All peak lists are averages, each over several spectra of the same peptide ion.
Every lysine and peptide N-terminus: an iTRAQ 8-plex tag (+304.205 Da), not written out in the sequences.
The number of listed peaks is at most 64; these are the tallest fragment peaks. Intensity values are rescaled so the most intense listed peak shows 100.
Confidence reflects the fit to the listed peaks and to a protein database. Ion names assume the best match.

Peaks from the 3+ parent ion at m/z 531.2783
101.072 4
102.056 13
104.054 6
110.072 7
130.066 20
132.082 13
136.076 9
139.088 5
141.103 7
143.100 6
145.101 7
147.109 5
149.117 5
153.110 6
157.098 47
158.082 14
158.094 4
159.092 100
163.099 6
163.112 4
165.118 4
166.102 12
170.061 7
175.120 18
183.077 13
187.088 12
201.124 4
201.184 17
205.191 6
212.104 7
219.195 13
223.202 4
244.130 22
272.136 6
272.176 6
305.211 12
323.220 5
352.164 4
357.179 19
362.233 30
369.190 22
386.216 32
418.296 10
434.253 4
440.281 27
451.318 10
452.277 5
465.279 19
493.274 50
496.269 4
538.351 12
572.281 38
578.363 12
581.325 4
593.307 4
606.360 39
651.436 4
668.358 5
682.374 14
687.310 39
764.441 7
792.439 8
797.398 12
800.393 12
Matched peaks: immonium W (159.092) | b2 (493.274) | y6 (687.310) | b3 (606.360) | y5 (572.281) | y3 (386.216) | b1 (362.233) | y3-NH3 (369.190) | a2 (465.279) | y1 (175.120) | immonium E (102.056) | y7 (800.393) | a3 (578.363) | cleaved tag (305.211) | b4 (792.439) | a4 (764.441) | int(PN) (212.104) | y2-NH3 (272.136) | immonium M (104.054) | y1-NH3 (158.094)
Sequence: GMLWIDGEPNR 99%
Modified residues: only the fixed ones
Theoretical neutral mass: 1590.8131 Da
Matched intensity: 53%
Source protein: Zinc chaperone YjiA (yjiA, P24203)
Organism: Escherichia coli
Residues whose order the peaks leave open: G7-E8, P9-N10

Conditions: The material is from Escherichia coli. Fragmentation technique: HCD.